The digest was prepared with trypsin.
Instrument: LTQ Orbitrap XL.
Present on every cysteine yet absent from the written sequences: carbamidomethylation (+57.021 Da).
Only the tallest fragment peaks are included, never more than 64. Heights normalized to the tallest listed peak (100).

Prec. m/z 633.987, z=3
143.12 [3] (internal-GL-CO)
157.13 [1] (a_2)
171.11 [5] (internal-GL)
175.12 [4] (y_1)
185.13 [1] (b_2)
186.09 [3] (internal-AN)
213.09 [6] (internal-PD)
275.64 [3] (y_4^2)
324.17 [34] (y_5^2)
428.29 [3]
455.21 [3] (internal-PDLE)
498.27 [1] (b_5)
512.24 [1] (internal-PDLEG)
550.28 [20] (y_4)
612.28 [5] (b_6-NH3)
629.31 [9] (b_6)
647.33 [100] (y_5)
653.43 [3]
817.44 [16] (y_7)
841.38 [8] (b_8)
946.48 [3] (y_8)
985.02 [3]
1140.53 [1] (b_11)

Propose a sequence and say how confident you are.
IAANQMPDLEGLPPMFR
Certainty: secure, 99%

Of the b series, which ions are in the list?
b2, b5, b6, b8 and b11.

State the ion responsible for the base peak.
The m/z 647.33 peak is y_5, meaning the last 5 residues (PPMFR), charge 1+.